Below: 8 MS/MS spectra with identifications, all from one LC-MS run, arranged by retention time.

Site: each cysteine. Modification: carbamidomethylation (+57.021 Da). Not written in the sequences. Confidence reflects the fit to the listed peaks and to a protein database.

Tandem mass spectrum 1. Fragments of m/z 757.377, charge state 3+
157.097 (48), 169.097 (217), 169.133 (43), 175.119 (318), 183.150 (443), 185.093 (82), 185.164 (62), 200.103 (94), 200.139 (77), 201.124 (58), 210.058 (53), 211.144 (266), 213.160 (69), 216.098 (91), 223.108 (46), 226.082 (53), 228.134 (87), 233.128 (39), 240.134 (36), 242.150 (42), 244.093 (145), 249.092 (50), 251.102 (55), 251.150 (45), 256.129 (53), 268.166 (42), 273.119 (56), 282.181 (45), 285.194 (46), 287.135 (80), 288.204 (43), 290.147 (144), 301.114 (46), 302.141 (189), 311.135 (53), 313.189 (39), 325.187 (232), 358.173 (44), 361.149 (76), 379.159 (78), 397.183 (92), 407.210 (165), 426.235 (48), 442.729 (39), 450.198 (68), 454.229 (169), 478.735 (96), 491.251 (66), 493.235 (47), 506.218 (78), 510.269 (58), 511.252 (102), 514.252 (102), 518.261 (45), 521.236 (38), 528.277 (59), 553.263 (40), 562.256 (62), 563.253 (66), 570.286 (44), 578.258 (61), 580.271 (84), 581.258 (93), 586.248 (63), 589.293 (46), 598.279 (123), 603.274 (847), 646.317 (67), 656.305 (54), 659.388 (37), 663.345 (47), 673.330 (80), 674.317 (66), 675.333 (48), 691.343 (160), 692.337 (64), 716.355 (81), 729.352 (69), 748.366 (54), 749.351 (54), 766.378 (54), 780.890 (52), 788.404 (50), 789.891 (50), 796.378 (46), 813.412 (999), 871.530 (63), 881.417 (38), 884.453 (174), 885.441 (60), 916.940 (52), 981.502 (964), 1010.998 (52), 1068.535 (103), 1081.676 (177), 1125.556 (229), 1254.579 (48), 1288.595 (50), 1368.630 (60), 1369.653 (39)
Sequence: YSQAAGLPLNEGSPAPLPSEDR selected as M+1
Conf.: near certain
Molecular formula: C98H153N27O35; Measured neutral mass: 2269.109 Da (M+1 peak)
Identified fragments: 813.412 -> y(7), 981.502 -> y(9), 603.274 -> y(5), 183.150 -> internal-LP-CO, 175.119 -> y(1), 211.144 -> internal-LP, 325.187 -> internal-PLN, 1125.556 -> y(11), 169.097 -> internal-PA, 302.141 -> y(5)^2, 884.453 -> y(8), 454.229 -> internal-PLNE, 407.210 -> y(7)^2, 691.343 -> b(7), 244.093 -> internal-NE, 290.147 -> y(2), 1068.535 -> y(10), 511.252 -> internal-PLNEG, 200.103 -> internal-QA, 216.098 -> internal-SQ, 228.134 -> internal-LN, 185.093 -> internal-SP, 716.355 -> y(6), 673.330 -> b(7)-H2O, 287.135 -> internal-SQA, 379.159 -> b(3), 506.218 -> y(4), 200.139 -> internal-LN-CO, 361.149 -> b(3)-H2O, 450.198 -> b(4), 674.317 -> b(7)-NH3, 491.251 -> y(9)^2, 586.248 -> y(5)-NH3, 578.258 -> b(6), 1368.630 -> y(13), 273.119 -> y(2)-NH3, 251.102 -> b(2), 226.082 -> internal-NE-H2O, 256.129 -> internal-SPA, 780.890 -> y(15)-H2O^2, 788.404 -> b(8), 789.891 -> y(15)^2, 157.097 -> internal-SP-CO, 663.345 -> a(7), 223.108 -> a(2), 301.114 -> internal-NEG, 796.378 -> y(7)-NH3, 282.181 -> internal-APL, 358.173 -> internal-SQAA, 242.150 -> internal-AGL, 268.166 -> internal-GLP, 313.189 -> internal-AAGL, 442.729 -> y(8)^2, 521.236 -> b(5)

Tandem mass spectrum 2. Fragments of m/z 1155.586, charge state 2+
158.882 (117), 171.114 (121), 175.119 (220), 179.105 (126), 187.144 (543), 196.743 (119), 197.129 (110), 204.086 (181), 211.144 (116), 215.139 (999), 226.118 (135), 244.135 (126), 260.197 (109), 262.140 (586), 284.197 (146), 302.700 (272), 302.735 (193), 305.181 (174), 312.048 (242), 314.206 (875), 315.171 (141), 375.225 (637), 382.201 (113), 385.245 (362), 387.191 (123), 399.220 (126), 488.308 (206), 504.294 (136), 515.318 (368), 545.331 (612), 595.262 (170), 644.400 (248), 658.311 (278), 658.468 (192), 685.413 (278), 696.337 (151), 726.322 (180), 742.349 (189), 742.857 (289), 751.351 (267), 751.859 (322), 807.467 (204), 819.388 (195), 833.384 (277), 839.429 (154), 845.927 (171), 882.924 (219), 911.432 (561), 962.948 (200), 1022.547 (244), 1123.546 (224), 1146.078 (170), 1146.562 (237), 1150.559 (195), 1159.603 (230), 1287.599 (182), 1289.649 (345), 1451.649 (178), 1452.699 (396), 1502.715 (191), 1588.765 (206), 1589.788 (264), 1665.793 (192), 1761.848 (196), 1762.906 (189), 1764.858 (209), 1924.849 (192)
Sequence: TLVAYATHYEHSQ[Deamidated]YVGLLDK selected as M+1
Conf.: very likely
Molecular formula: C106H157N25O33; Measured neutral mass: 2309.157 Da (M+1 peak)
Identified fragments: 215.139 -> b(2), 314.206 -> b(3), 375.225 -> y(3), 545.331 -> y(5), 262.140 -> y(2), 911.432 -> b(16)^2, 187.144 -> a(2), 1452.699 -> y(12), 385.245 -> b(4), 1289.649 -> y(11), 751.859 -> b(13)^2, 742.857 -> b(13)-H2O^2, 833.384 -> b(14)^2, 1589.788 -> y(13), 644.400 -> y(6), 1146.562 -> precursor-NH3^2, 882.924 -> b(15)^2, 1764.858 -> b(15), 488.308 -> y(4), 807.467 -> y(7), 962.948 -> y(16)^2, 1761.848 -> y(15), 1502.715 -> b(13), 1146.078 -> precursor-H2O^2, 839.429 -> b(8)-H2O, 284.197 -> internal-LVA, 171.114 -> internal-VA, 197.129 -> b(2)-H2O

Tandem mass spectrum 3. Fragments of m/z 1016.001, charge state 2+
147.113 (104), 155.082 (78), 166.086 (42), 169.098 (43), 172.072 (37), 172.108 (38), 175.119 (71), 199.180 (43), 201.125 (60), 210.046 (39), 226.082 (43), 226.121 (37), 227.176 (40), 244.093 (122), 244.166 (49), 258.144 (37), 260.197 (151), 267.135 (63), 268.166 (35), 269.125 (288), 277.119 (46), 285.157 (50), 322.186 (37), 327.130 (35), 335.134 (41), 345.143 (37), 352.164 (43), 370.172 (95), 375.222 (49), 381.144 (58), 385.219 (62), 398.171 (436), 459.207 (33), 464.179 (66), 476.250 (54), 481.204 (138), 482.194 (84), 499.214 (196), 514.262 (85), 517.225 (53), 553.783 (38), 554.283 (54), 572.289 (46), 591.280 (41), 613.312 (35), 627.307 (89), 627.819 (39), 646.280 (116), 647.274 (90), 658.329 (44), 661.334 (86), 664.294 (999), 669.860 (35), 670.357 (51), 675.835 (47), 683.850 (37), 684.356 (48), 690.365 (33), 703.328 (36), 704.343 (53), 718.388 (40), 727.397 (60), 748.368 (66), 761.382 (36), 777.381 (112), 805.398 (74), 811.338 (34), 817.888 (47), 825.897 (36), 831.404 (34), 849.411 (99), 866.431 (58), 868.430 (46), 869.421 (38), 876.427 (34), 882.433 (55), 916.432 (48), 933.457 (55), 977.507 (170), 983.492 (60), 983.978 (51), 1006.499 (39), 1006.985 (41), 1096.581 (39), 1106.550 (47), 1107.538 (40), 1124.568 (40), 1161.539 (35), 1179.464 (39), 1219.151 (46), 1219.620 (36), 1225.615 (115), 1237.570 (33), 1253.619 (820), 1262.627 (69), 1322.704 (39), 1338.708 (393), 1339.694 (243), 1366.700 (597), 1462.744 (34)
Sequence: RVEEFSTKFEIPGNETF selected as M+1
Conf.: near certain
Molecular formula: C92H136N22O30; Measured neutral mass: 2029.987 Da (M+1 peak)
Identified fragments: 664.294 -> y(6), 1253.619 -> b(10), 1366.700 -> b(11), 1338.708 -> a(11), 269.125 -> internal-PGN, 499.214 -> internal-PGNET, 977.507 -> b(8), 244.093 -> internal-NE, 646.280 -> y(6)-H2O, 1225.615 -> a(10), 777.381 -> y(7), 849.411 -> b(7), 647.274 -> y(6)-NH3, 627.307 -> b(10)^2, 661.334 -> b(5), 514.262 -> b(4), 155.082 -> internal-PG, 748.368 -> b(6), 267.135 -> y(2), 385.219 -> b(3), 882.433 -> b(15)^2, 554.283 -> b(9)-NH3^2, 684.356 -> b(11)^2 iso1, 1106.550 -> b(9)-H2O, 277.119 -> internal-EF, 226.082 -> internal-NE-H2O, 166.086 -> y(1), 1006.985 -> precursor-NH3^2, 1124.568 -> b(9), 1107.538 -> b(9)-NH3, 1096.581 -> a(9), 1006.499 -> precursor-H2O^2, 553.783 -> b(9)-H2O^2, 683.850 -> b(11)^2, 172.072 -> internal-GN, 345.143 -> internal-NET, 268.166 -> internal-IPG, 327.130 -> internal-NET-H2O, 831.404 -> b(7)-H2O

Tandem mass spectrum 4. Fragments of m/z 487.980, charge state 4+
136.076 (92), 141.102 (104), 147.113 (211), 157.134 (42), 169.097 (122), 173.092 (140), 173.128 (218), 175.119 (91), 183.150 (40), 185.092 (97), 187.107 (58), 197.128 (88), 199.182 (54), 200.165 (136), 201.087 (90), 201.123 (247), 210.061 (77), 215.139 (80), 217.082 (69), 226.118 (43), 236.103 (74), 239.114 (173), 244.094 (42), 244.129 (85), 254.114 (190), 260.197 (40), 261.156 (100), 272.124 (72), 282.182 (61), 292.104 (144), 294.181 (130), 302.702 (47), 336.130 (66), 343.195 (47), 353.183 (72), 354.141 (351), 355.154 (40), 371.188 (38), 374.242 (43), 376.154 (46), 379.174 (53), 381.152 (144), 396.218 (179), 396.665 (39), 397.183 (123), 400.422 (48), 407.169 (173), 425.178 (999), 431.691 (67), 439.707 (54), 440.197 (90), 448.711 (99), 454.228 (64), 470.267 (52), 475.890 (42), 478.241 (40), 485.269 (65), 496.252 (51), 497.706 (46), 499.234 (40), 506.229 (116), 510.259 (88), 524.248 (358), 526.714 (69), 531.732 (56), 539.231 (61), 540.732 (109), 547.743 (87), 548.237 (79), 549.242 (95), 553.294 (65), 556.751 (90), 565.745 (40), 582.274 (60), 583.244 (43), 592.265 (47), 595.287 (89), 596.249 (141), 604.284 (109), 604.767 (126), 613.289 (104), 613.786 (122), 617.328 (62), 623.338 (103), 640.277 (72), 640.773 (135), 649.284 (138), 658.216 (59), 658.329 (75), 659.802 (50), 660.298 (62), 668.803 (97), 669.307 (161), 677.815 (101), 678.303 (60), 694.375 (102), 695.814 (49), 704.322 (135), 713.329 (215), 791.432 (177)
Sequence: HTDAVAELTDQLDQLNK and a calcium ion in place of two protons (+37.947 Da), position not fixed by the fragments
Conf.: very likely
Measured neutral mass: 1947.891 Da
Identified fragments: 425.178 -> b(4), 524.248 -> b(5), 354.141 -> b(3), 713.329 -> y(12)^2, 147.113 -> y(1), 407.169 -> b(4)-H2O, 239.114 -> b(2), 669.307 -> y(11)-NH3^2, 173.092 -> internal-AE-CO, 704.322 -> y(12)-H2O^2, 397.183 -> a(4), 613.786 -> y(10)^2 iso1, 506.229 -> y(8)^2, 604.284 -> y(10)-H2O^2, 613.289 -> y(10)^2, 677.815 -> y(11)^2, 261.156 -> y(2), 448.711 -> y(7)^2, 668.803 -> y(11)-H2O^2, 556.751 -> y(9)^2, 201.087 -> internal-AE, 440.197 -> y(7)-NH3^2, 595.287 -> b(6), 197.128 -> internal-LT-H2O, 547.743 -> y(9)-H2O^2, 244.129 -> y(2)-NH3, 215.139 -> internal-LT, 548.237 -> y(9)-NH3^2, 217.082 -> internal-TD, 336.130 -> b(3)-H2O, 485.269 -> y(4)-NH3, 582.274 -> b(11)-H2O^2, 439.707 -> y(7)-H2O^2, 496.252 -> a(5), 497.706 -> y(8)-NH3^2, 374.242 -> y(3), 244.094 -> internal-DQ

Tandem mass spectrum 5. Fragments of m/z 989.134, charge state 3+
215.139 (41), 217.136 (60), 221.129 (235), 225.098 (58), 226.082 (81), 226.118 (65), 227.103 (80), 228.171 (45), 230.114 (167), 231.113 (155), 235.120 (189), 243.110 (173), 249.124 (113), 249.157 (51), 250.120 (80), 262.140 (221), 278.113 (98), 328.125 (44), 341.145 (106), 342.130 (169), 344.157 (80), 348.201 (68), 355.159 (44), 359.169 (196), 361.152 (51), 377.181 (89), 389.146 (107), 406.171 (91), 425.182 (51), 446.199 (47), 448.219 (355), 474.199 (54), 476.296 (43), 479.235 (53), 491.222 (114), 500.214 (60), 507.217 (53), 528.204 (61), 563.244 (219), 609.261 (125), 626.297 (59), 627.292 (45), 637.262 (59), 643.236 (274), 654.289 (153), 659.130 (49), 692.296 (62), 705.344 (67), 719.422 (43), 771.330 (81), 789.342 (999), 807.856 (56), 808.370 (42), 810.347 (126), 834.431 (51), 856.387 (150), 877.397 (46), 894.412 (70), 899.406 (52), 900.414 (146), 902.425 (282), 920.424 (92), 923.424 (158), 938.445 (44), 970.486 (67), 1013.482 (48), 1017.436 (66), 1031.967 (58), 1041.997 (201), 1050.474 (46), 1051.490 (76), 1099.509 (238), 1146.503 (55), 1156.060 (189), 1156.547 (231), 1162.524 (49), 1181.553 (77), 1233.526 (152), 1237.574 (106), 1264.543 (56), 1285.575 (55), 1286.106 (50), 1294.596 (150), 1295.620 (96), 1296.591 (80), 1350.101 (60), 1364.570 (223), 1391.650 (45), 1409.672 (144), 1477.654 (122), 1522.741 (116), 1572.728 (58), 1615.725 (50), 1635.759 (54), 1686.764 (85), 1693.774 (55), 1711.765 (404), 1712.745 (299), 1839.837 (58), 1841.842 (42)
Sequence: FTQNYLDGSVKPHLMSEDIPEDWDK selected as M+1
Conf.: near certain
Molecular formula: C132H194N32O44S; Measured neutral mass: 2964.380 Da (M+1 peak)
Identified fragments: 789.342 -> y(6), 1711.765 -> y(14), 448.219 -> y(3), 902.425 -> y(7), 643.236 -> internal-PEDWD, 1099.509 -> y(19)^2, 221.129 -> a(2), 1364.570 -> y(11), 262.140 -> y(2), 563.244 -> y(4), 1041.997 -> y(18)^2, 359.169 -> b(3)-H2O, 1156.060 -> y(20)^2, 235.120 -> internal-PH, 243.110 -> internal-QN, 342.130 -> internal-PED, 230.114 -> internal-TQ, 231.113 -> b(2)-H2O, 654.289 -> b(5), 1233.526 -> y(10), 856.387 -> y(14)^2, 1294.596 -> y(22)^2, 1477.654 -> y(12), 491.222 -> b(4), 249.124 -> b(2), 1237.574 -> y(21)^2, 278.113 -> internal-NY, 920.424 -> y(15)^2, 406.171 -> internal-QNY, 377.181 -> b(3), 771.330 -> y(6)-H2O, 227.103 -> internal-PE, 344.157 -> internal-TQN, 250.120 -> internal-NY-CO, 348.201 -> internal-PHL, 1017.436 -> y(8), 692.296 -> y(5), 1350.101 -> y(23)-NH3^2, 626.297 -> a(5), 637.262 -> b(5)-NH3, 1839.837 -> y(15), 1031.967 -> b(18)^2, 807.856 -> y(13)^2, 1146.503 -> y(9), 1693.774 -> y(14)-H2O, 474.199 -> b(4)-NH3, 507.217 -> internal-TQNY, 1286.106 -> y(22)-NH3^2, 1013.482 -> y(17)^2, 228.171 -> internal-VK, 476.296 -> internal-KPHL

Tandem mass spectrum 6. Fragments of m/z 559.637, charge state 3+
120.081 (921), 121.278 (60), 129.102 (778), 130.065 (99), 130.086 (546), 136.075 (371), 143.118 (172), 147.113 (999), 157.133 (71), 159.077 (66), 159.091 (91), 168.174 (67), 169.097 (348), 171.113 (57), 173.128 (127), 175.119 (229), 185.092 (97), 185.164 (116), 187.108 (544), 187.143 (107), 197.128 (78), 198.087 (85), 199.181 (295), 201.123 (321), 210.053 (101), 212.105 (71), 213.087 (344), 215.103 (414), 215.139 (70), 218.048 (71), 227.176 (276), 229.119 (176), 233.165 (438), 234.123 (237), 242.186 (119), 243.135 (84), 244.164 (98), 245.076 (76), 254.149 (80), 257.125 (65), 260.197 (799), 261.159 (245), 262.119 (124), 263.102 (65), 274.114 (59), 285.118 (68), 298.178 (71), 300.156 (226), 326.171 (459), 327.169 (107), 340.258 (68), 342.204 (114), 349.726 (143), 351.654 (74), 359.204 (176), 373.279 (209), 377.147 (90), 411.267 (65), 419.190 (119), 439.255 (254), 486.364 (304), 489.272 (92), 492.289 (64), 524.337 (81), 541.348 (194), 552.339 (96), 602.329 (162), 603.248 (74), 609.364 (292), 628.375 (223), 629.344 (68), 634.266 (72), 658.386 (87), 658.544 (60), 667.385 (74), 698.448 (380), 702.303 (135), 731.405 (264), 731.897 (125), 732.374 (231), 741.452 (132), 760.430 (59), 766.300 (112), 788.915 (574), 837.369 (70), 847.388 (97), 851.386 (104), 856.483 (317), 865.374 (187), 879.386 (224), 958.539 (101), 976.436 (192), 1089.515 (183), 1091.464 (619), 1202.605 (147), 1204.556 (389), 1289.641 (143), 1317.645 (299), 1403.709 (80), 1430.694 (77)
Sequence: VDEDSRYIPDLLLK selected as M+1
Conf.: near certain
Molecular formula: C75H122N18O25; Measured neutral mass: 1675.889 Da (M+1 peak)
Identified fragments: 147.113 -> y(1), 260.197 -> y(2), 129.102 -> y(1)-H2O, 788.915 -> y(13)^2, 130.086 -> y(1)-NH3, 187.108 -> a(2), 326.171 -> internal-IPD, 215.103 -> b(2), 698.448 -> y(6), 136.075 -> immonium Y, 486.364 -> y(4), 609.364 -> y(10)^2, 731.405 -> y(12)^2, 439.255 -> internal-IPDL, 373.279 -> y(3), 865.374 -> b(7), 349.726 -> y(6)^2, 702.303 -> b(6), 242.186 -> y(2)-H2O, 342.204 -> internal-DLL, 187.143 -> y(3)^2, 552.339 -> internal-PDLLL, 351.654 -> b(6)^2, 837.369 -> a(7), 340.258 -> internal-LLL

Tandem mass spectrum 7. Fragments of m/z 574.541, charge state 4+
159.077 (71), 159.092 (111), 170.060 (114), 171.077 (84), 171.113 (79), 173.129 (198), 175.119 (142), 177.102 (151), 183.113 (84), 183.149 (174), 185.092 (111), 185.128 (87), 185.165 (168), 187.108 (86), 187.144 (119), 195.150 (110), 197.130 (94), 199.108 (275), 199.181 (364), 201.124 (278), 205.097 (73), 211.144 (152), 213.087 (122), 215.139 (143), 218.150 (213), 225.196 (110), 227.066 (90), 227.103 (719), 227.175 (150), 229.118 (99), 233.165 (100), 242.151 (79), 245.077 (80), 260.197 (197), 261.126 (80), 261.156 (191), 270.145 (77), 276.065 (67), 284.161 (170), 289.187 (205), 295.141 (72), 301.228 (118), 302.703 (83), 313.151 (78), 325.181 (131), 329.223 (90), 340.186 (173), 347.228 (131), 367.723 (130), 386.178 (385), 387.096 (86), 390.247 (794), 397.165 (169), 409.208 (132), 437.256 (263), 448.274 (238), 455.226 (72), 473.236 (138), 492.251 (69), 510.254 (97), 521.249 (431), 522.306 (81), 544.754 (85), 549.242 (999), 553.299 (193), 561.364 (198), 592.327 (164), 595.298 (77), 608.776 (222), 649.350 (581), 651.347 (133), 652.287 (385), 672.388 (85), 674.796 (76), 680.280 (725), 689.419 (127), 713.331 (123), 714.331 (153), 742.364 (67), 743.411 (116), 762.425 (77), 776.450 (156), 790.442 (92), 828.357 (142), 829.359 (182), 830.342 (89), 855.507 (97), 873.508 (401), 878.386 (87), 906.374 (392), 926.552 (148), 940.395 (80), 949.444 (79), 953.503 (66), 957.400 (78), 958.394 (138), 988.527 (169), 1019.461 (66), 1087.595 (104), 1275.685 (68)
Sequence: RDNYMPEISTVDPSQLTSIK selected as M+1
Conf.: near certain
Molecular formula: C98H160N26O35S; Measured neutral mass: 2294.135 Da (M+1 peak)
Identified fragments: 549.242 -> b(4), 680.280 -> b(5), 521.249 -> a(4), 873.508 -> y(8), 906.374 -> b(7), 386.178 -> b(3), 652.287 -> a(5), 437.256 -> y(8)^2, 448.274 -> y(4), 561.364 -> y(5), 260.197 -> y(2), 340.186 -> internal-PEI, 988.527 -> y(9), 776.450 -> y(7), 347.228 -> y(3), 689.419 -> y(6), 1087.595 -> y(10), 878.386 -> a(7), 672.388 -> y(6)-NH3, 313.151 -> internal-PSQ, 295.141 -> internal-PSQ-H2O, 1275.685 -> y(12), 1019.461 -> b(8)

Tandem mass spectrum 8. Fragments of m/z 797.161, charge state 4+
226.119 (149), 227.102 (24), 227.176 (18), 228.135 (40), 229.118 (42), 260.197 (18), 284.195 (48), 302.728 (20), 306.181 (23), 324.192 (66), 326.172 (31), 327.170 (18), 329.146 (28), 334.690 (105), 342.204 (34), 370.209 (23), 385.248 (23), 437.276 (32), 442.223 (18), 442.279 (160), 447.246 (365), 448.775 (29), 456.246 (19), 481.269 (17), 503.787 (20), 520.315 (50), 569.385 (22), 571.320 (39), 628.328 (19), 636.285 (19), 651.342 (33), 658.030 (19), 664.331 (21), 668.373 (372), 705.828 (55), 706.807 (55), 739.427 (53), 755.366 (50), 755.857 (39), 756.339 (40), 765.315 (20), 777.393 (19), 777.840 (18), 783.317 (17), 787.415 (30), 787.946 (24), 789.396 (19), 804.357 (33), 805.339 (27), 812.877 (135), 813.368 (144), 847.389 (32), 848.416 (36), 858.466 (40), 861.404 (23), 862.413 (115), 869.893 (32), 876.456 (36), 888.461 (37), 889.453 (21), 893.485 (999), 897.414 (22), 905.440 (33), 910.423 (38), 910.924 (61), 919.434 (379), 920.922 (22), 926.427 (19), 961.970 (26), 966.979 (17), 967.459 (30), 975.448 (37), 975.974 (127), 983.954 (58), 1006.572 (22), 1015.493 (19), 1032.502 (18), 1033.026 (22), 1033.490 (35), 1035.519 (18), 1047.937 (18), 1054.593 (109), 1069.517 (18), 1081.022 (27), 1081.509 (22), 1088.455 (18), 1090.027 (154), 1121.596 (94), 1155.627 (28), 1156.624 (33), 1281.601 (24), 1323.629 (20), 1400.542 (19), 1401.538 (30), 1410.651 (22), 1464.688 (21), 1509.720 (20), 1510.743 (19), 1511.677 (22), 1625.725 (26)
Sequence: IVATNESGKDEHEVDVNILDIPGAPEGPLR selected as M+1
Conf.: near certain
Molecular formula: C137H222N38O49; Measured neutral mass: 3184.615 Da (M+1 peak)
Identified fragments: 893.485 -> y(9), 919.434 -> b(17)^2, 668.373 -> y(6), 447.246 -> y(9)^2, 442.279 -> y(4), 1090.027 -> b(20)^2, 226.119 -> internal-PGA, 812.877 -> b(15)^2, 975.974 -> b(18)^2, 862.413 -> b(16)^2, 334.690 -> y(6)^2, 1121.596 -> y(11), 910.924 -> b(17)-NH3^2, 705.828 -> b(13)^2, 755.366 -> b(14)^2, 284.195 -> b(3), 229.118 -> internal-EV, 228.135 -> internal-NI, 571.320 -> y(5), 910.423 -> b(17)-H2O^2, 876.456 -> y(9)-NH3, 342.204 -> internal-ILD, 651.342 -> y(6)-NH3, 804.357 -> b(15)-NH3^2, 326.172 -> y(6)-NH3^2, 967.459 -> b(18)-NH3^2, 329.146 -> internal-DVN, 1081.022 -> b(20)-H2O^2, 227.102 -> internal-PE, 1281.601 -> b(12), 385.248 -> b(4), 370.209 -> y(7)^2, 1006.572 -> y(10), 1410.651 -> b(13), 1081.509 -> b(20)-NH3^2, 1509.720 -> b(14), 503.787 -> y(10)^2, 628.328 -> b(6), 1015.493 -> b(10), 456.246 -> internal-NILD, 227.176 -> internal-IL, 966.979 -> b(18)-H2O^2

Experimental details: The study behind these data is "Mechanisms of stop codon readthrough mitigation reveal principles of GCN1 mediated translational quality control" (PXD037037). Species in the dataset: Caenorhabditis elegans and Homo sapiens. Proteolytic enzyme: trypsin. Instrument: Q Exactive HF (fragmentation by HCD).